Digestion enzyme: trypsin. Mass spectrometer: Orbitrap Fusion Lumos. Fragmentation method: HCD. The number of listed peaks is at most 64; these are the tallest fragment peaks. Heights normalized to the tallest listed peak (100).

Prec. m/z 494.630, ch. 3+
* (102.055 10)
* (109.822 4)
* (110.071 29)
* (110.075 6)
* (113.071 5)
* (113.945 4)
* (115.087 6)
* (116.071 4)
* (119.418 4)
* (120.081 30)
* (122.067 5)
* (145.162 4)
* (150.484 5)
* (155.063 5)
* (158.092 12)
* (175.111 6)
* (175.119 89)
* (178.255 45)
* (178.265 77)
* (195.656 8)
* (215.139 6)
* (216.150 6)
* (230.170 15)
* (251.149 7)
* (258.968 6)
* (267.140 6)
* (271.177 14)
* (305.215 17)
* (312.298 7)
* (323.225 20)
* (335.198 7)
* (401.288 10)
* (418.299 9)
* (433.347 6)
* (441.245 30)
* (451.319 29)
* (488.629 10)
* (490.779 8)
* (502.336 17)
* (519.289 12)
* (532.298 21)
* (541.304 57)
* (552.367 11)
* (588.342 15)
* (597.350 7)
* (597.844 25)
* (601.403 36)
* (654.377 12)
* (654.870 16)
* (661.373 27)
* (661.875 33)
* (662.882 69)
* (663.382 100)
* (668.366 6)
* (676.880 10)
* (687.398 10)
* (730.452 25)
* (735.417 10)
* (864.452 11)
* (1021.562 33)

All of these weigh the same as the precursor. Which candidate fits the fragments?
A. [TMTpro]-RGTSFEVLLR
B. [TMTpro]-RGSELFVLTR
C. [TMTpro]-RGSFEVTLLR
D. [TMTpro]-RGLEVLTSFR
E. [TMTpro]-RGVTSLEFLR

C, peptide [TMTpro]-RGSFEVTLLR.

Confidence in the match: 99%
Peak annotations: 102.055 immonium E; 120.081 immonium F; 158.092 y1-NH3; 175.119 y1; 215.139 int. TL; 271.177 y2-NH3; 305.215 intact tag; 401.288 y3; 441.245 b5++; 488.629 parent-H2O+++; 490.779 b6++; 502.336 y4; 532.298 b7-H2O++; 541.304 b7++; 588.342 b3-NH3; 597.844 b8++; 601.403 y5; 730.452 y6; 735.417 b4-NH3; 864.452 b5-NH3; 1021.562 y9